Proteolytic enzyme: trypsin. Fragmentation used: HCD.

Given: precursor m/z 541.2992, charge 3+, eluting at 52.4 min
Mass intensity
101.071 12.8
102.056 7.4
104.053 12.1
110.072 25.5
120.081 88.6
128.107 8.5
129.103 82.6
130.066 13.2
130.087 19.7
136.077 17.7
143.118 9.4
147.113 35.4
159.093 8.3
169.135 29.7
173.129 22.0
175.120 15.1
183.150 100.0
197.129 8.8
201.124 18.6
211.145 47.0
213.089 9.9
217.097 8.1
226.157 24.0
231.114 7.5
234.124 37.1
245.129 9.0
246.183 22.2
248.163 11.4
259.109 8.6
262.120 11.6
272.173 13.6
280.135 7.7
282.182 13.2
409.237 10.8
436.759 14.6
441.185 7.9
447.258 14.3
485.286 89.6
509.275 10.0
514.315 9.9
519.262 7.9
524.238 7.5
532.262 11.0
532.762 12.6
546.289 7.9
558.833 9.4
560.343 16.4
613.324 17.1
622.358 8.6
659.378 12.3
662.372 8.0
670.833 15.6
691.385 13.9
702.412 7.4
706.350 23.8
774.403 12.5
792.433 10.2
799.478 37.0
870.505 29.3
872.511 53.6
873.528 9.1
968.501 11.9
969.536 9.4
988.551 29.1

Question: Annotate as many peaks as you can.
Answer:
y1	147.11
y2	248.16
y4	447.26
y5	560.34
y6	691.39
y7	792.43
y9	988.55
y10++	558.83
b2	262.12
y1-H2O	129.10
y1-NH3	130.09
a2	234.12
imm. Q	101.07
imm. M	104.05
imm. F	120.08

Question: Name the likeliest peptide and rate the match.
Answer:
  NFFPKPVTMLAQTK: very high

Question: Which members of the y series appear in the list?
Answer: y1, y2, y4, y5, y6, y7, y9 and y10.

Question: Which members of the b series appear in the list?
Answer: b2.

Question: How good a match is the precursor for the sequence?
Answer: Theoretical m/z 541.2972; mass error +3.7 ppm.

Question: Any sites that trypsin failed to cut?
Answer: There are none.